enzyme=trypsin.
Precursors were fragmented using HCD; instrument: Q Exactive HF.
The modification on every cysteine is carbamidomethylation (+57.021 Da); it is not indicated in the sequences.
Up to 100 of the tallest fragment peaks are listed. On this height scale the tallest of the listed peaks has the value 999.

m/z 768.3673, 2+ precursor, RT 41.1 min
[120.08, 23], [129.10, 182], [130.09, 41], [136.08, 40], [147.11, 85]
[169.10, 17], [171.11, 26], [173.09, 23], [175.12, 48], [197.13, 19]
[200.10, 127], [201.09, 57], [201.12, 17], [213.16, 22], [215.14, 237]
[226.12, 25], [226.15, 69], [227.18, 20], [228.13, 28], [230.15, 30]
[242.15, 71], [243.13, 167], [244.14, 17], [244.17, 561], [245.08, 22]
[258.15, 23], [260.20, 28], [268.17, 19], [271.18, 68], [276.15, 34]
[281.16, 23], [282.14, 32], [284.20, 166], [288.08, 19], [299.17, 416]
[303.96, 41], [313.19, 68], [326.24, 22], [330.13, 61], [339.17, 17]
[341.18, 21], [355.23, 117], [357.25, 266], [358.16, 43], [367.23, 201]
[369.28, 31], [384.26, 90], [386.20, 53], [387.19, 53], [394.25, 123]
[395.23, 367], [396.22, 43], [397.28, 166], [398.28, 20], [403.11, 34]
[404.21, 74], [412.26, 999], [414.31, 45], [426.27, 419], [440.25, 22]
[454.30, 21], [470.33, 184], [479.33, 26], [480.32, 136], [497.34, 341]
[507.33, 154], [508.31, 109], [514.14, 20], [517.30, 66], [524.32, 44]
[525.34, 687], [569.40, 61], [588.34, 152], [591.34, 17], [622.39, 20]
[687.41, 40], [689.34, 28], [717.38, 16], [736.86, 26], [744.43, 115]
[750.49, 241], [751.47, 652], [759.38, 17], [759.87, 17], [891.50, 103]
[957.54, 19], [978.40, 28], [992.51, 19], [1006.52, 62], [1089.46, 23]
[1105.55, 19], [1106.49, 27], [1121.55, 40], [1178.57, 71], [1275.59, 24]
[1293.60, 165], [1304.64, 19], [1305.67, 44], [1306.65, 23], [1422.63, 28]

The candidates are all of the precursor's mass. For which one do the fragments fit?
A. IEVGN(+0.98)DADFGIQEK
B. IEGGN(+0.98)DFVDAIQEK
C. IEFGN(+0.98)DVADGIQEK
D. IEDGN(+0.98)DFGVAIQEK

Answer: D

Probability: 99%
Assigned peaks:
imm F: 120.08
y1-H2O: 129.10
y1-NH3: 130.09
y1: 147.11
a2: 215.14
b2: 243.13
y2-H2O: 258.15
y2: 276.15
b3: 358.16
y3-H2O: 386.20
y3-NH3: 387.19
y3: 404.21
y4: 517.30
y5: 588.34
y6: 687.41
y7: 744.43
y8: 891.50
y9: 1006.52
y10: 1121.55
y11: 1178.57
y12-H2O: 1275.59
y12: 1293.60
y13: 1422.63